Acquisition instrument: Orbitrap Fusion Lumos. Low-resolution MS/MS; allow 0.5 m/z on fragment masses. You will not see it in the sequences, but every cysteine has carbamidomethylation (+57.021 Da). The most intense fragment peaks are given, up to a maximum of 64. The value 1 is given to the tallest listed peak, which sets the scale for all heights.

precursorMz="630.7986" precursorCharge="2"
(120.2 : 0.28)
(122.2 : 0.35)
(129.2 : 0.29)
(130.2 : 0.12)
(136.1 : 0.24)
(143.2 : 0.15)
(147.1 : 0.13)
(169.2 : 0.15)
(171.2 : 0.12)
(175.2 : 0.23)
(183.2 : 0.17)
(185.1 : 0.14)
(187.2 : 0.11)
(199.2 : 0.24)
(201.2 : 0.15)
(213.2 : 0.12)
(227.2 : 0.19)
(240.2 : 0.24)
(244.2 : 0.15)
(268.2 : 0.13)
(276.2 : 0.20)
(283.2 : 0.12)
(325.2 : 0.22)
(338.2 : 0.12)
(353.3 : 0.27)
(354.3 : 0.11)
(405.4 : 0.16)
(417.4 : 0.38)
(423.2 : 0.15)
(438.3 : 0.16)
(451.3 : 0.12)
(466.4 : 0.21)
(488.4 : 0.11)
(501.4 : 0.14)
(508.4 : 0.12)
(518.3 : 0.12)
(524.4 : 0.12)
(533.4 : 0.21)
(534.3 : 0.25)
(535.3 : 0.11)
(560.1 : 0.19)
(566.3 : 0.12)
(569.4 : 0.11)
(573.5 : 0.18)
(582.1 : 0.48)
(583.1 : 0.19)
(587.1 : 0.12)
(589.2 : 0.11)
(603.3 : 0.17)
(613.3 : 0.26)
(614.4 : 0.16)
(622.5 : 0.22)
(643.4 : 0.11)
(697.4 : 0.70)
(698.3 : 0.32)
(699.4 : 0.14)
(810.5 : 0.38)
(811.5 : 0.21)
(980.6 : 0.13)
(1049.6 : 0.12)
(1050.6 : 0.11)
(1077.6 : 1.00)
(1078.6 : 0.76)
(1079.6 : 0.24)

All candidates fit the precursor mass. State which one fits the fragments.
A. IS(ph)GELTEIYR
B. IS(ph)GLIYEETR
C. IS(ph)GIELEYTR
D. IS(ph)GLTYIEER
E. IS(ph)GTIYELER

B, namely IS(ph)GLIYEETR. How many b and y ions match? 5 for A, 9 for B, 7 for C, 6 for D and 4 for E.

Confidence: near certain
Annotation: 136.1: Y immonium | 175.2: y1 | 183.2: b2-H3PO4 | 240.2: b3-H3PO4 | 276.2: y2 | 338.2: b3 | 353.3: b4-H3PO4 | 405.4: y3 | 423.2: a4 | 451.3: b4 | 466.4: b5-H3PO4 | 534.3: y4 | 535.3: y4 isotope | 582.1: parent-H3PO4++ | 697.4: y5 | 698.3: y5 isotope | 810.5: y6 | 811.5: y6 isotope | 980.6: y8 | 1049.6: y9-H3PO4